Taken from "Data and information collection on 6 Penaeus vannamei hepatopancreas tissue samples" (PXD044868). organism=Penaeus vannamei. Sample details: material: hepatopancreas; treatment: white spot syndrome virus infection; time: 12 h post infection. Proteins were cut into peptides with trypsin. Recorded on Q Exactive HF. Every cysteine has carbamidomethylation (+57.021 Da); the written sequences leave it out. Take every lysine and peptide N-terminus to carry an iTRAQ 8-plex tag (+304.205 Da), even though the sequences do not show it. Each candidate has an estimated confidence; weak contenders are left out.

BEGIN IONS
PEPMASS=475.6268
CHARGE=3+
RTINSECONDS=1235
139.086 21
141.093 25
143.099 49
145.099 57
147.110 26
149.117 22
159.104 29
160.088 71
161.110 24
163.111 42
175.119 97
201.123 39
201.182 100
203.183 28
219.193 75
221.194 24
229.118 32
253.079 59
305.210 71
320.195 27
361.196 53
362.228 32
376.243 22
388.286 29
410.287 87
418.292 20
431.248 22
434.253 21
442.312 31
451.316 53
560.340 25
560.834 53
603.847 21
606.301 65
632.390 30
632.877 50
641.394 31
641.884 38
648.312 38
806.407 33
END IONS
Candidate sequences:
* EGDIVKR, leaning, 75%
Fragment annotation: 175.119: y1 +R | 410.287: y4^2 +IVK | 434.253: b1 +E | 606.301: b3 +GD